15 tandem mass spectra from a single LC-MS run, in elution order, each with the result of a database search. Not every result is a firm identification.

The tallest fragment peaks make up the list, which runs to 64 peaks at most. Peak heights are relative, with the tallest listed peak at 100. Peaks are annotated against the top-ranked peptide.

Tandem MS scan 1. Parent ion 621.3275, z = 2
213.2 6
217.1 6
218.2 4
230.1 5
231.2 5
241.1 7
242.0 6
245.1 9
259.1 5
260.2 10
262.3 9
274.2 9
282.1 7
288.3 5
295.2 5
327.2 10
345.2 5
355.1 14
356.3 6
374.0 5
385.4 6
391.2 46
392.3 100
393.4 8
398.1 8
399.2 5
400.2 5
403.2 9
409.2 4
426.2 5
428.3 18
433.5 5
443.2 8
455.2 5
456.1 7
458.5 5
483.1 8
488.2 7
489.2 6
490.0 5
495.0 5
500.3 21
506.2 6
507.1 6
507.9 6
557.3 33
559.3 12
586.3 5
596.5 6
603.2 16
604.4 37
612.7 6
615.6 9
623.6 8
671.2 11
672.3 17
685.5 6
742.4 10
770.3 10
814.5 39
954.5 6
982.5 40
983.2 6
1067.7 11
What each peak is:
260.2	y2 +IK
428.3	y4 +PA
557.3	y5 +E
742.4	y7 +GQ
385.4	b3 +RVE
500.3	b4 +N(deam)
814.5	b7 +GQE
982.5	b9 +PA
Best candidate: RVEN(deam)GQEPAIK - 0.98
Calculated monoisotopic mass: 1240.6412 Da
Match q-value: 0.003
Source protein: Double-stranded RNA-specific adenosine deaminase (Adar, Q99MU3)

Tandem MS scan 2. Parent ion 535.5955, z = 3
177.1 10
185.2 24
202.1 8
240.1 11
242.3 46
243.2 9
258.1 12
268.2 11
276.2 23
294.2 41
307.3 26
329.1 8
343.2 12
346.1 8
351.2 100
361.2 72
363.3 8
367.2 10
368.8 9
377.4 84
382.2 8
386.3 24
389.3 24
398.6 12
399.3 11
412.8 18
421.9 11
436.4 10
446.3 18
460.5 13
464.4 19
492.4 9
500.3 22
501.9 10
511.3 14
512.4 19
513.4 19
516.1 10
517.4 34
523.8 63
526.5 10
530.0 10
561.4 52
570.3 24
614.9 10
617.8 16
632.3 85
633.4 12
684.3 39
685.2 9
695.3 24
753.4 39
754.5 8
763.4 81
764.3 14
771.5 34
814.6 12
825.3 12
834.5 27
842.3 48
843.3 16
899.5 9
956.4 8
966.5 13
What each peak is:
276.2	y2 +EK
389.3	y3 +I
446.3	y4 +G
561.4	y5 +N(deam)
632.3	y6 +A
763.4	y7 +M
382.2	y7++
834.5	y8 +A
513.4	b4
570.3	b5 +G
684.3	b6 +N
771.5	b7 +S
386.3	b7++
842.3	b8 +A
421.9	b8++
753.4	b7-H2O
377.4	b7-H2O++
412.8	b8-H2O++
242.3	a2
530.0	prec-H2O+++
633.4	y6 13C
685.2	b6 13C
754.5	b7-H2O 13C
764.3	y7 13C
843.3	b8 13C
Best candidate: RLNEGNSAMAN(deam)GIEK - 0.99
Calculated monoisotopic mass: 1603.7624 Da
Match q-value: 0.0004
Source protein: Septin-9 (Septin9, Q80UG5)

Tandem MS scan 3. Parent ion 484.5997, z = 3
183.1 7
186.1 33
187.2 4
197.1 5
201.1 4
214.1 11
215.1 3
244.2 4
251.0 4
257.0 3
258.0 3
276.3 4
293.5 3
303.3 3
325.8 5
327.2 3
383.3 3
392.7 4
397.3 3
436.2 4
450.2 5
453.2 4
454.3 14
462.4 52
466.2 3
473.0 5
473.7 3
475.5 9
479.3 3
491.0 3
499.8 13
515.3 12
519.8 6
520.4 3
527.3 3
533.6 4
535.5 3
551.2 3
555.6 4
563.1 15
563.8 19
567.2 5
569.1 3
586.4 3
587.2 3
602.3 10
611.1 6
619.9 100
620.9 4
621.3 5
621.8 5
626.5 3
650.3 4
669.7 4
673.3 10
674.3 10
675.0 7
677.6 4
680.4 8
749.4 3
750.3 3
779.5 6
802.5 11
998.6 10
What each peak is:
303.3	y2 +RK
515.3	y4 +PD
602.3	y5 +S
673.3	y6 +A
802.5	y7 +E
998.6	y9 +PV
499.8	y9++
535.5	y10++ +A
383.3	b4
454.3	b5 +A
650.3	b7 +PV
779.5	b8 +E
436.2	b5-H2O
Best candidate: PLTAAPVEASPDRK - 0.99
Calculated monoisotopic mass: 1450.7780 Da
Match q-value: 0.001
Source protein: Rab11 family-interacting protein 5 (Rab11fip5, Q8R361)

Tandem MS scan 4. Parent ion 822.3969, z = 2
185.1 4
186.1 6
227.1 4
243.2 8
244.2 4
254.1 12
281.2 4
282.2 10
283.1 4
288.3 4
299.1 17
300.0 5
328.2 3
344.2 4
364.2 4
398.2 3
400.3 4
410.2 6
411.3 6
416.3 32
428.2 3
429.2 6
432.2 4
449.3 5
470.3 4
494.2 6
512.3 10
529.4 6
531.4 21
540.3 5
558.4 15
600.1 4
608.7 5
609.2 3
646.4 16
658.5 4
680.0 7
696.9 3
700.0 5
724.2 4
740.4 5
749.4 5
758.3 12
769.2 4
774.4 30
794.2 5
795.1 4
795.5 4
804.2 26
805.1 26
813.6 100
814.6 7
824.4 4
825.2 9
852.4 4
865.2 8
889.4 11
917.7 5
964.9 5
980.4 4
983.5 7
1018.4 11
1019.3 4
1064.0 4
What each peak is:
416.3	y3 +LRK
531.4	y4 +D
646.4	y5 +N(deam)
774.4	y6 +Q
889.4	y7 +D
1018.4	y8 +E
558.4	y9++ +P
758.3	y13++
186.1	b2 +QG
299.1	b3 +I
428.2	b4 +E
529.4	b5 +T
281.2	b3-H2O
282.2	b3-NH3
410.2	b4-H2O
411.3	b4-NH3
512.3	b5-NH3
609.2	b6-NH3
852.4	b8-H2O
980.4	b9-H2O
400.3	a4
813.6	prec-H2O++
1019.3	y8 13C
Best candidate: QGIETPEDQN(deam)DLRK - 0.98
Calculated monoisotopic mass: 1642.7798 Da
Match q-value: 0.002
Source protein: Splicing factor 1 (Sf1, Q64213)

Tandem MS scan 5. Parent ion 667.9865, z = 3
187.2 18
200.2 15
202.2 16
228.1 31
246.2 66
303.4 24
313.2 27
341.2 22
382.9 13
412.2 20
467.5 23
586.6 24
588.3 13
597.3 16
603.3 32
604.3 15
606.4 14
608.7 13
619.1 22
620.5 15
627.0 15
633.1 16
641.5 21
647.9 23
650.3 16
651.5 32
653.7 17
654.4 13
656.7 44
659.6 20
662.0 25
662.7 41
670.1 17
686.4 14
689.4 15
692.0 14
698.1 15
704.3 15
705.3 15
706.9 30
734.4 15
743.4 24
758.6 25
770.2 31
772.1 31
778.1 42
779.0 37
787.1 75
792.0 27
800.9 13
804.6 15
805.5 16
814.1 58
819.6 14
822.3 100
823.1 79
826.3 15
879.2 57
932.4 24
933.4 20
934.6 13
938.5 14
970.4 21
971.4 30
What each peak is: nothing assigned
Best candidate: no reliable match

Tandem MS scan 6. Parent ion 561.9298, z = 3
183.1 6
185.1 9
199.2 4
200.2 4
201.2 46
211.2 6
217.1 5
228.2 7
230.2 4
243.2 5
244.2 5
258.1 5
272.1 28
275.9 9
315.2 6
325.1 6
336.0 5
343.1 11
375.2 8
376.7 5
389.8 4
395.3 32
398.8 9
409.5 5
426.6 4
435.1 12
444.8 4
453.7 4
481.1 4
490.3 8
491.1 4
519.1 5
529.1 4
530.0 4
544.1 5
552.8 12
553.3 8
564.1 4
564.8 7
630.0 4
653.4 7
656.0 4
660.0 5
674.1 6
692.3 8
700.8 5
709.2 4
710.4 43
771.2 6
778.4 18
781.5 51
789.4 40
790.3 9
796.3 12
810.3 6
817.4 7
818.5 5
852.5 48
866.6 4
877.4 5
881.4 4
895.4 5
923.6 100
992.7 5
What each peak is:
435.1	y3 +PYR
692.3	y5 +QE
789.4	y6 +P
395.3	y6++
444.8	y7++ +V
660.0	y11++
481.1	b4
709.2	b6 +LN(deam)
796.3	b7 +S
398.8	b7++
895.4	b8 +V
778.4	b7-H2O
790.3	y6 13C
Best candidate: NHNDLN(deam)SVPQEPYR - 0.65; N(deam)HNDLNSVPQEPYR - 0.20; NHN(deam)DLNSVPQEPYR - 0.10
The site of the modification is ambiguous.
Source protein: Lysosomal alpha-glucosidase (Gaa, P70699)

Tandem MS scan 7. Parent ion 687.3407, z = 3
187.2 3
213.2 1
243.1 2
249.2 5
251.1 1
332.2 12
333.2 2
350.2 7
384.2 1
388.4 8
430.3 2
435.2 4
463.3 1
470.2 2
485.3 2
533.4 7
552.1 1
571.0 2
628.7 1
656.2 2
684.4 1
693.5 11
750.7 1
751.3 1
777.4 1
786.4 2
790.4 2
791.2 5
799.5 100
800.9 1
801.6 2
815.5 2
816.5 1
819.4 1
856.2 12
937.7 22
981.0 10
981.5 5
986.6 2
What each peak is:
388.4	y3 +GRR
693.5	y12++
799.5	y14++ +PD
533.4	y14+++
856.2	y15++ +I
937.7	y16++ +Y
981.0	y17++ +S
187.2	b2 +VS
350.2	b3 +Y
485.3	y4-H2O
790.4	y14-H2O++
332.2	b3-H2O
435.2	a4
Best candidate: VSYIPDEQITQGPEN(deam)GRR - 0.85
Calculated monoisotopic mass: 2058.9970 Da
Source protein: Insulin-like growth factor 2 mRNA-binding protein 1 (Igf2bp1, O88477)

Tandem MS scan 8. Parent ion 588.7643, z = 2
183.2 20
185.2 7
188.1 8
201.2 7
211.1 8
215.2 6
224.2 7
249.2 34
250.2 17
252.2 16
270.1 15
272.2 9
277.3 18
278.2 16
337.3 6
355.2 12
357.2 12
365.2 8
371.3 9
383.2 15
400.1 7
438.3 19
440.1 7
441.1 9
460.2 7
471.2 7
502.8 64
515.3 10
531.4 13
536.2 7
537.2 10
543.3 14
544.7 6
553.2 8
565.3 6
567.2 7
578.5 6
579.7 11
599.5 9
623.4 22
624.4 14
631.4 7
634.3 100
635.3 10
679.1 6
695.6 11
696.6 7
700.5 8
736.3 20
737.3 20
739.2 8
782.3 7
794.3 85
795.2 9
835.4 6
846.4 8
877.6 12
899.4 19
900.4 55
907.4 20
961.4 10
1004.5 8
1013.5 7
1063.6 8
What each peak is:
278.2	y2 +MK
438.3	y3 +C(cam)
537.2	y4 +V
634.3	y5 +P
794.3	y6 +C(cam)
907.4	y7 +L
1004.5	y8 +P
502.8	y8++
531.4	y9++ +G
270.1	b3 +N(deam)GP
383.2	b4 +L
543.3	b5 +C(cam)
739.2	b7 +PV
899.4	b8 +C(cam)
252.2	b3-H2O
365.2	b4-H2O
1013.5	b9-NH3
355.2	a4
579.7	prec-H2O++
635.3	y5 13C
795.2	y6 13C
Best candidate: N(deam)GPLC(cam)PVC(cam)MK - 0.98
Calculated monoisotopic mass: 1175.5137 Da
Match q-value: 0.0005
Source protein: DNA polymerase alpha catalytic subunit (Pola1, P33609)

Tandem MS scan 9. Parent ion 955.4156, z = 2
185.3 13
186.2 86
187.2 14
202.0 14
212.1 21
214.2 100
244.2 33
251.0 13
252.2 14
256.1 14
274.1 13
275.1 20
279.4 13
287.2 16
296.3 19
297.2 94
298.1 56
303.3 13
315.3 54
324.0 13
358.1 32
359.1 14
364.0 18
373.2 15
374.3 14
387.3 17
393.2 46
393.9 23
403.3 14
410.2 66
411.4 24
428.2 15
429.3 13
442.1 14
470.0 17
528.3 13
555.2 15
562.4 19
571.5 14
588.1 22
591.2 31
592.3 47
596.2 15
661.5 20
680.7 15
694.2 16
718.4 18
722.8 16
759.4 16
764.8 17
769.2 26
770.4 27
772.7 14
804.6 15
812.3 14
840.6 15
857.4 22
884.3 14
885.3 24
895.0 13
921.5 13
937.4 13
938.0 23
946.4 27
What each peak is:
393.2	y3 +FAR
769.2	y6 +TC(cam)D
884.3	y7 +D
661.5	y11++
214.2	b2 +NV
315.3	b3 +T
428.2	b4 +L
588.1	b5 +C(cam)
297.2	b3-H2O
410.2	b4-H2O
186.2	a2
287.2	a3
411.4	b4-H2O 13C
Best candidate: NVTLC(cam)PNPEDTC(cam)DFAR as its M+1 isotope - 0.85
Calculated monoisotopic mass: 1907.8142 Da
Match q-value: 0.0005
Source protein: Mitotic checkpoint serine/threonine-protein kinase BUB1 beta (Bub1b, Q9Z1S0)

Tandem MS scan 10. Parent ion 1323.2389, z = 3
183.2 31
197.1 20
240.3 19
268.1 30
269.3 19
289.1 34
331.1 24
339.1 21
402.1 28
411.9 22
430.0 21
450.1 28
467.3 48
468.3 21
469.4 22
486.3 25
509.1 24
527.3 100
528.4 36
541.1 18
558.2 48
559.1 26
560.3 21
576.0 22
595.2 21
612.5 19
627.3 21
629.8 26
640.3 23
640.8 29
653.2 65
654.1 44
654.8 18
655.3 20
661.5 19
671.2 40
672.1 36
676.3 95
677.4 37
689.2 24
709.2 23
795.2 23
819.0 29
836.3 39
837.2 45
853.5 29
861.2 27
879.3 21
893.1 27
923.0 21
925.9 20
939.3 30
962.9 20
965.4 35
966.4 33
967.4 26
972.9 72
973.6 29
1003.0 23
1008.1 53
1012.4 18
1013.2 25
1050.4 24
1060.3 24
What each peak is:
450.1	y4
676.3	y6 +PE
836.3	y7 +C(cam)
965.4	y8 +E
972.9	y18++
1008.1	y19++ +A
576.0	b5
689.2	b6 +L
861.2	b8 +GD
1060.3	b19++
331.1	y3-H2O
430.0	b4-H2O
558.2	b5-H2O
671.2	b6-H2O
1003.0	b18-H2O++
677.4	y6 13C
Best candidate: EGTC(cam)QLGDQC(cam)C(cam)YSHSPAAPVASGDIPIEEC(cam)PETTTK as its M+2 isotope - 0.90
Calculated monoisotopic mass: 3964.6860 Da
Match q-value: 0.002
Source protein: tRNA (guanine(26)-N(2))-dimethyltransferase (Trmt1, Q3TX08)

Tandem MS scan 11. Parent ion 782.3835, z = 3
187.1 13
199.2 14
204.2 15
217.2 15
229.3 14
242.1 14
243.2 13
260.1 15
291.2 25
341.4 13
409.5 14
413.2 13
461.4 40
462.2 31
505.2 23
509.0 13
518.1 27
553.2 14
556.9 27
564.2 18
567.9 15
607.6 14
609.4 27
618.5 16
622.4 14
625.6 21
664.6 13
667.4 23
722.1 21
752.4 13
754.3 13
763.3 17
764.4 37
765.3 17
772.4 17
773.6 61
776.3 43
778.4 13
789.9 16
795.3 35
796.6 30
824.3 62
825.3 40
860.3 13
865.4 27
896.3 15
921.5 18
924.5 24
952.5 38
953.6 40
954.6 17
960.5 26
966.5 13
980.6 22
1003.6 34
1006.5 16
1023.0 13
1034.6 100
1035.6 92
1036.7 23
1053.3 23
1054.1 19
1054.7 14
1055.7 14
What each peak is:
204.2	y2 +GK
291.2	y3 +S
505.2	y5 +DV
618.5	y6 +L
778.4	y7 +C(cam)
865.4	y8 +S
952.5	y9 +S
556.9	y10++ +C(cam)
824.3	b6
921.5	b7 +P
461.4	b7++
1034.6	b8 +L
518.1	b8++
776.3	prec-H2O+++
825.3	b6 13C
Best candidate: FRVEYEPLVVC(cam)SSC(cam)LDVSGK as its M+1 isotope - 0.99
Calculated monoisotopic mass: 2343.1239 Da
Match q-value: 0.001
Source protein: Nibrin (Nbn, Q9R207)

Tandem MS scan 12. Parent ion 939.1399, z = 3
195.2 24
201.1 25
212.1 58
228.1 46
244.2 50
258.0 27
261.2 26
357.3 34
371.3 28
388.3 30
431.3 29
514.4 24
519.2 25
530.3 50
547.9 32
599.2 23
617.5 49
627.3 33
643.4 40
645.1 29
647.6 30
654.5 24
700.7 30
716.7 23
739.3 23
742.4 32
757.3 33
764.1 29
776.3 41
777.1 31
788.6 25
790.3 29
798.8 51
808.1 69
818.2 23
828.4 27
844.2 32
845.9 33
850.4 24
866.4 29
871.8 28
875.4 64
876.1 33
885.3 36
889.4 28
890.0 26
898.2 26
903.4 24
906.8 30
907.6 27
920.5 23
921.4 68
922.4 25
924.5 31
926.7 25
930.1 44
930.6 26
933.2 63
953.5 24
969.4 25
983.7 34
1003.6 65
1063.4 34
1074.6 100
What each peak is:
388.3	y3 +QLK
519.2	y4 +M
647.6	y5 +Q
776.3	y6 +E
875.4	y7 +V
1003.6	y8 +Q
1074.6	y9 +A
212.1	b2 +NP
514.4	b5 +STN
757.3	b13++
871.8	b15++ +TQ
371.3	y3-NH3
764.1	y13-H2O++
898.2	b16-H2O++
700.7	b12++ or y12-NH3++
933.2	prec-H2O+++
Best candidate: NPSTNFR(cit)EPVQQLTQAQVEQMQLK - 0.40; NPSTN(deam)FREPVQQLTQAQVEQMQLK - 0.35
The site of the modification is ambiguous.

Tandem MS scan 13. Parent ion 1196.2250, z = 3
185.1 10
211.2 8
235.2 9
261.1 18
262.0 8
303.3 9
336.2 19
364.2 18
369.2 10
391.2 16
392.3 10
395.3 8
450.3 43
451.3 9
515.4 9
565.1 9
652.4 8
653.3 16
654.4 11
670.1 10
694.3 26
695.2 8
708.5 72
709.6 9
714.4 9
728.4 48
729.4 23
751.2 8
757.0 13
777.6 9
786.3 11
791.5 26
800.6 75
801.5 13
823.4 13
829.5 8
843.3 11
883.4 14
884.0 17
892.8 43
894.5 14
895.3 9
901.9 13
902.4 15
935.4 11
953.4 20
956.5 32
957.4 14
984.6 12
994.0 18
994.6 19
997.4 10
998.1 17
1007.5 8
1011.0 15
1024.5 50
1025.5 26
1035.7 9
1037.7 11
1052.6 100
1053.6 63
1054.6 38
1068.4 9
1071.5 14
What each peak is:
303.3	y2 +QR
450.3	y3 +F
728.4	y5 +YD
843.3	y6 +D
956.5	y7 +L
1071.5	y8 +D
653.3	y10++ +SF
994.0	y17++
1037.7	y18++ +S
515.4	b5
953.4	b9
1052.6	b10 +V
708.5	b13++ +PEH
757.0	b14++ +P
800.6	b15++ +S
892.8	b17++ +PS
369.2	b4-NH3
1024.5	y27+++ or a10
451.3	y3 13C
729.4	y5 13C
957.4	y7 13C
1053.6	b10 13C
Best candidate: RSAAEMYGSVPEHPSPSPLLSSSFDLDYDFQR as its M+1 isotope - 0.99
Calculated monoisotopic mass: 3584.6518 Da
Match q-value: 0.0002
Source protein: Heterogeneous nuclear ribonucleoproteins C1/C2 (Hnrnpc, Q9Z204)

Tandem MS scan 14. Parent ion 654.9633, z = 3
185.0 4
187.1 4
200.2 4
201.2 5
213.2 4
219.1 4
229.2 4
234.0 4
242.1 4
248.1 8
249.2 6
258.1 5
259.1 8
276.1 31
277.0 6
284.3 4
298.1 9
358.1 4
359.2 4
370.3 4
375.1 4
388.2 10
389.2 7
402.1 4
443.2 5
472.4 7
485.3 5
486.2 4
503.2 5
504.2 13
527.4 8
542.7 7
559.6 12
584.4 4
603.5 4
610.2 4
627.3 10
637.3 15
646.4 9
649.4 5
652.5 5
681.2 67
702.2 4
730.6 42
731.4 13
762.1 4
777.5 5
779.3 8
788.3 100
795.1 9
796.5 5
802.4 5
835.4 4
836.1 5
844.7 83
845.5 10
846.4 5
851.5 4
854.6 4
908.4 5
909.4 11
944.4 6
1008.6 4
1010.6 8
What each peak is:
388.2	y3 +GRR
503.2	y4 +N(deam)
802.4	y7 +GEL
559.6	y9++ +WE
652.5	y10++ +W
681.2	y11++ +G
730.6	y12++ +V
844.7	y14++ +ID
276.1	b2 +DC(cam)
504.2	b4 +ID
248.1	a2
788.3	b13++ or y13++
Best candidate: DC(cam)IDVGWWEGELN(deam)GRR - 0.95
Calculated monoisotopic mass: 1961.8690 Da
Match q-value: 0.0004
Source protein: SH3 domain-containing kinase-binding protein 1 (Sh3kbp1, Q8R550)

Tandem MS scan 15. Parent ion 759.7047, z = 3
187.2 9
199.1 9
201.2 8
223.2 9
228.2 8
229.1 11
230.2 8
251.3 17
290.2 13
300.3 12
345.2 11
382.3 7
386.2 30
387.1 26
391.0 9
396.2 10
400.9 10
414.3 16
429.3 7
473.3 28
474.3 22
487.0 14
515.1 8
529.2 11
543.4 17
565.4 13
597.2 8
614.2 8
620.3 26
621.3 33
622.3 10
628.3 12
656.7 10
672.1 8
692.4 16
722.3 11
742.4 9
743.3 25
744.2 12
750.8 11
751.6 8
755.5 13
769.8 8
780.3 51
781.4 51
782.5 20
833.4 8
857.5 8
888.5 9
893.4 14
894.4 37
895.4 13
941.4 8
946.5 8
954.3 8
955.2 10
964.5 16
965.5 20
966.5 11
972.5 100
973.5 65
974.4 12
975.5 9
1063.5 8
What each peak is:
290.2	y2 +N(deam)R
474.3	y4 +SP
621.3	y5 +F
781.4	y6 +C(cam)
894.4	y7 +L
965.5	y8 +A
597.2	y10++ +IN
251.3	b2 +HL
414.3	b3 +Y
628.3	b5 +TL
400.9	b7++ +DG
857.5	b8 +G
429.3	b8++
972.5	b9 +D
487.0	b9++
543.4	b10++ +I
692.4	b13++ +INA
396.2	b3-H2O
223.2	a2
386.2	a3
622.3	y5 13C
895.4	y7 13C
966.5	y8 13C
973.5	b9 13C
Best candidate: HLYTLDGGDIINALC(cam)FSPN(deam)R - 0.90
Calculated monoisotopic mass: 2276.0896 Da
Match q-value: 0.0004
Source protein: Small ribosomal subunit protein RACK1 (Rack1, P68040)

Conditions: Taxonomy: Mus musculus. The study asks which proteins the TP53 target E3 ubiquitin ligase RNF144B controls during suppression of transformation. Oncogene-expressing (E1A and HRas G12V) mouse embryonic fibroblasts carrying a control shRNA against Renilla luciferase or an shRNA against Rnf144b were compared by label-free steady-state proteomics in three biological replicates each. Digestion enzyme: trypsin. Fragmentation by HCD; spectra measured on Orbitrap Eclipse. Low-resolution MS/MS; allow 0.5 m/z on fragment masses.